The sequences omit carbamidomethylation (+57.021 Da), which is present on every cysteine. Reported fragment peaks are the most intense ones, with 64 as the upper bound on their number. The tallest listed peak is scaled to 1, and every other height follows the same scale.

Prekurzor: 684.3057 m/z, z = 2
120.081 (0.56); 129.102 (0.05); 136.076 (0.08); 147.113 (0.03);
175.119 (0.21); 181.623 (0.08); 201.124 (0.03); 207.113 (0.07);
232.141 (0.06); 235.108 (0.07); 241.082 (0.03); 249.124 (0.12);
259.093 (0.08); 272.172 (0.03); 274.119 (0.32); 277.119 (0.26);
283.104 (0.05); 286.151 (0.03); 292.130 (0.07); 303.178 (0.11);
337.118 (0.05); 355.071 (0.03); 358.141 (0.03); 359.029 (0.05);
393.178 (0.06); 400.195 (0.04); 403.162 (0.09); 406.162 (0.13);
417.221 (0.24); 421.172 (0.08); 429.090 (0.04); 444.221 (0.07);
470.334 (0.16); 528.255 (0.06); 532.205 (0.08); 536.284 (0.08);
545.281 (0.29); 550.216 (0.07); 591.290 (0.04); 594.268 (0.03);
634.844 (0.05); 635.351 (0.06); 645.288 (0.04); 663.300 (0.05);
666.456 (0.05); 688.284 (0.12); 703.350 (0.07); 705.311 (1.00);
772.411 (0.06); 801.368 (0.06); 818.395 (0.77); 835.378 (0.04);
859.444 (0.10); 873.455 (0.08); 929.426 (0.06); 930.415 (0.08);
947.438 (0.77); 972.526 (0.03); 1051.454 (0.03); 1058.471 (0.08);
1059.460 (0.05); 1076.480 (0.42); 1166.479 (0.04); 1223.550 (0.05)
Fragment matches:
ion	m/z
immonium F	120.081
y1	175.119
internal SF-28	207.113
internal SF	235.108
internal EE-18	241.082
internal FE-28	249.124
internal EE	259.093
b3-18	274.119
internal FE	277.119
y2-17	286.151
b3	292.130
y2	303.178
a4	393.178
y3-17	400.195
b4-18	403.162
internal FEE	406.162
y3	417.221
b4	421.172
y4-17	528.255
b5-18	532.205
y4	545.281
b5	550.216
b6-18	645.288
b6	663.300
y5-17	688.284
y5	705.311
y6-17	801.368
y6	818.395
y7-18	929.426
y7-17	930.415
y7	947.438
y8-18	1058.471
y8-17	1059.460
y8	1076.480
y9	1223.550
Putative peptide: GSFEELCQNQR
Confidence: almost certain
PTMs: only the fixed ones
Theoretical neutral mass: 1366.5936 Da
Precursor mass error: +2.4 ppm
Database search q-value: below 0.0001

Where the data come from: Source organism: Cricetulus griseus. Conditions of this sample: strain: CHO-K1GS (non-antibody producing); material: cell pellet; medium: CD FortiCHO with 4 mM L-glutamine; treatment: cycloheximide before harvest; dose: 100 µg/ml for 5 min; time: 96 h (exponential phase). Cleaved with trypsin. MS/MS on Orbitrap Eclipse, fragmentation by HCD.